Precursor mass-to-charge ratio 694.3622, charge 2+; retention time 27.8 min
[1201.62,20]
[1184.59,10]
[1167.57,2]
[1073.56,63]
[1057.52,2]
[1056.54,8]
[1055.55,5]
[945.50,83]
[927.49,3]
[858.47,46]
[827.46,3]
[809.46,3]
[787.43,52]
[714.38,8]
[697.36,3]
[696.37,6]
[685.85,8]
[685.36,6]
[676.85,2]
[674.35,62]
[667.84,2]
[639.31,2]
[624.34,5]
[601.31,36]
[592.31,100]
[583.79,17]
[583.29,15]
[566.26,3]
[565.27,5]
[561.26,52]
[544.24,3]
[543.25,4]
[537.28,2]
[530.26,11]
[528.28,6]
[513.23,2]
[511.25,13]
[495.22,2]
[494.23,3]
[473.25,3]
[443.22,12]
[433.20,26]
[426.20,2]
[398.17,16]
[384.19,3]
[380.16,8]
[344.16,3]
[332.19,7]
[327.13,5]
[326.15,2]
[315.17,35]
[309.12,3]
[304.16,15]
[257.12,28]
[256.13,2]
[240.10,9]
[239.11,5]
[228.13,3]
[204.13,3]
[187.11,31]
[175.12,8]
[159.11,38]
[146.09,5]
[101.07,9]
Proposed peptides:
1. SVQQSALLQEER (0.99)
Modified residues: none
Elemental formula: C57H98N18O22
Precursor mass error: -0.3 ppm
Neutral mass: 1386.710 Da
Order taken from the database: S1-V2
Explained peaks: 175.12 -> y1 | 304.16 -> y2 | 433.20 -> y3 | 561.26 -> y4 | 674.35 -> y5 | 787.43 -> y6 | 858.47 -> y7 | 945.50 -> y8 | 473.25 -> y8^2 | 1073.56 -> y9 | 537.28 -> y9^2 | 1201.62 -> y10 | 601.31 -> y10^2 | 187.11 -> b2 | 315.17 -> b3 | 443.22 -> b4 | 530.26 -> b5 | 714.38 -> b7 | 827.46 -> b8 | 543.25 -> y4-H2O | 544.24 -> y4-NH3 | 927.49 -> y8-H2O | 1055.55 -> y9-H2O | 1056.54 -> y9-NH3 | 528.28 -> y9-H2O^2 | 1184.59 -> y10-NH3 | 592.31 -> y10-H2O^2 | 426.20 -> b4-NH3 | 513.23 -> b5-NH3 | 583.29 -> b6-H2O | 696.37 -> b7-H2O | 697.36 -> b7-NH3 | 809.46 -> b8-H2O | 159.11 -> a2 | 685.36 -> prec-H2O^2 | 685.85 -> prec-NH3^2 | 228.13 -> internal VQ | 257.12 -> internal QQ | 326.15 -> internal QQS-H2O | 344.16 -> internal QQS | 101.07 -> immonium Q

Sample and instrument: Sample details: run type: standard. Ion dissociation was performed by HCD. These are synthetic peptides, not a digest.